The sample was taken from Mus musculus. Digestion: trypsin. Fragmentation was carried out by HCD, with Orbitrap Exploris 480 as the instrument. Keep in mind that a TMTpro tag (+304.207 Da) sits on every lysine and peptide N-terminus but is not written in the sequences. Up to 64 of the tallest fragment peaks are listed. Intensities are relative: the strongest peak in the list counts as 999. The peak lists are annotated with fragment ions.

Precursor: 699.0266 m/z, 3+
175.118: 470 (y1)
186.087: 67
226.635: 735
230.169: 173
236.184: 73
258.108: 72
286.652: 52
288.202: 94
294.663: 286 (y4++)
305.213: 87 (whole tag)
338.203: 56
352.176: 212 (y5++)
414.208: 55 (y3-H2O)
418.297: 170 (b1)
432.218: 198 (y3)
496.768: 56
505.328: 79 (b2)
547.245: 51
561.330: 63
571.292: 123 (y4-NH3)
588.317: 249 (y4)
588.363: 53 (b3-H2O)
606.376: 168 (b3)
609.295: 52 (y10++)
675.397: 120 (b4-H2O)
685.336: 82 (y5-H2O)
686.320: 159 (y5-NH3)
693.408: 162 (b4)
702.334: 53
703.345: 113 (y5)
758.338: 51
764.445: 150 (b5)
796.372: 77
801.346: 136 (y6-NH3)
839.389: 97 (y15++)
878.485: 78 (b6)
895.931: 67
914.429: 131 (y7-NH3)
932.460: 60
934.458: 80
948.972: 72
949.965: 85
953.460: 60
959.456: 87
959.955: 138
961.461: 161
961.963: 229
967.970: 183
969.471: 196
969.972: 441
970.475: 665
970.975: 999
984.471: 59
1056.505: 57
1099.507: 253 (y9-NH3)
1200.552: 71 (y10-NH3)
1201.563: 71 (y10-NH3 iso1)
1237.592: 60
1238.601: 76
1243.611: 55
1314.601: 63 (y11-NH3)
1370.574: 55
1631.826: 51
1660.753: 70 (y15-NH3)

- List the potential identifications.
  LSTSANTGQIDDRQER, 0.99

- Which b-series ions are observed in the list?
  b1, b2, b3, b4, b5 and b6.

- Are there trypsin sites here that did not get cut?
  1, namely after R13.

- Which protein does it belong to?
  Solute carrier family 41 member 3 (Slc41a3, Q921R8), residues 124 to 139.

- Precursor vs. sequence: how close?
  Computed m/z 699.0281, giving -2.2 ppm error.